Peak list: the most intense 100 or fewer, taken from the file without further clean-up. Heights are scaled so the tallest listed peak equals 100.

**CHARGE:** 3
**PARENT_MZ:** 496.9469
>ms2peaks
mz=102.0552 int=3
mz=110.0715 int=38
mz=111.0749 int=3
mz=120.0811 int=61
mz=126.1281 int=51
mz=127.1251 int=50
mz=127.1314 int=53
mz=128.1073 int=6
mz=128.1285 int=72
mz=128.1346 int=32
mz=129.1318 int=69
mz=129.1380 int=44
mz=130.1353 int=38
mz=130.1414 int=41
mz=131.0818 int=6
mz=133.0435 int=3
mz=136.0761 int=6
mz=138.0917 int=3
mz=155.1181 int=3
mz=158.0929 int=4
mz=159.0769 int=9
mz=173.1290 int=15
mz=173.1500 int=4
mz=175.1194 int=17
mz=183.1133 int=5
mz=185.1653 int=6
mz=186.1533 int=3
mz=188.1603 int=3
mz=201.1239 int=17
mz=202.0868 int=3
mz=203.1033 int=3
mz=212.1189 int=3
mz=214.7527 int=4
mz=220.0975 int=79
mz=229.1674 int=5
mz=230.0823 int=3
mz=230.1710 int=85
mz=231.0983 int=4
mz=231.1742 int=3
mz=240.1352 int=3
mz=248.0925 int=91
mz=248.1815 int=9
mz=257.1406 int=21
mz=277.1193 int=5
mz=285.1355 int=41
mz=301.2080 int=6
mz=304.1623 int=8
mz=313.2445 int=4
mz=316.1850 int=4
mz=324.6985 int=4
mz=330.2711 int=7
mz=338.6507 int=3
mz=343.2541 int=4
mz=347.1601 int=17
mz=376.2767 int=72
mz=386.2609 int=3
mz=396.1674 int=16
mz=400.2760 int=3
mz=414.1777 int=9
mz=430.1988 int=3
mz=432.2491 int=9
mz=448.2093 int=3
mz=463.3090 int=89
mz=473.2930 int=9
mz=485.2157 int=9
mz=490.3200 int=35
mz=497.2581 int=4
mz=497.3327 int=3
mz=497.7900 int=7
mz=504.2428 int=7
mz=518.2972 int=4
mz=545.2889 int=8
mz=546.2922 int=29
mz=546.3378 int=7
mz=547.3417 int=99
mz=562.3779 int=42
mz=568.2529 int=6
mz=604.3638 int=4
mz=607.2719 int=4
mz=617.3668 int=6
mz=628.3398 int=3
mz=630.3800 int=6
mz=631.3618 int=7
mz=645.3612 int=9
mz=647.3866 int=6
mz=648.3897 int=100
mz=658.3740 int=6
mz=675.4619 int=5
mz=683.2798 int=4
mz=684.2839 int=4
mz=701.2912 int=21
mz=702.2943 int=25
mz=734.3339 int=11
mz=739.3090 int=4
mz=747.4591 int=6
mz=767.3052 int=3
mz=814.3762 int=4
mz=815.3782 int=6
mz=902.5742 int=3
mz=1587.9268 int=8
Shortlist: {"HFEATDILVSK[+229.1629]": 0.99}
PTMs: a TMT 6/10/11-plex tag on K11; Molecular formula: C65[13C]4H110N15[15N]O20; Monoisotopic mass: 1487.8187 Da; Precursor mass error: +0.1 ppm; Explained intensity: 54%; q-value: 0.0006; Protein: Eukaryotic translation initiation factor 5B (EIF5B, O60841); Taxon: Homo sapiens; Precursor neutral mass: 1487.819 Da
Labelled peaks: 376.2767 is y1, 463.3090 is y2, 562.3779 is y3, 675.4619 is y4, 285.1355 is b2, 414.1777 is b3, 485.2157 is b4, 701.2912 is b6, 814.3762 is b7, 386.2609 is y5-NH3++, 396.1674 is b3-H2O, 568.2529 is b5-H2O, 683.2798 is b6-H2O, 257.1406 is a2, 102.0552 is imm. E, 110.0715 is imm. H, 120.0811 is imm. F, 230.1710 is tag ion, 126.1281 is reporter, 127.1251 is reporter, 127.1314 is reporter, 128.1285 is reporter, 128.1346 is reporter, 129.1318 is reporter, 129.1380 is reporter, 130.1353 is reporter, 130.1414 is reporter, 111.0749 is imm. H M+1, 231.1742 is tag ion M+1

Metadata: Sample species: Homo sapiens. Conditions of this sample: strain: iPSC line with NKX2-1 GFP and SFTPC tdTomato reporters; material: iPSC-derived alveolar epithelial type 2 cells; genotype: doxycycline-inducible KRAS G12D in AAVS1; extract: whole proteome; tmt mix: doxycycline vs vehicle. enzyme=trypsin. MS used: Q Exactive HF-X. Where isotope peaks gave a fragment's charge, it was converted to its singly charged m/z.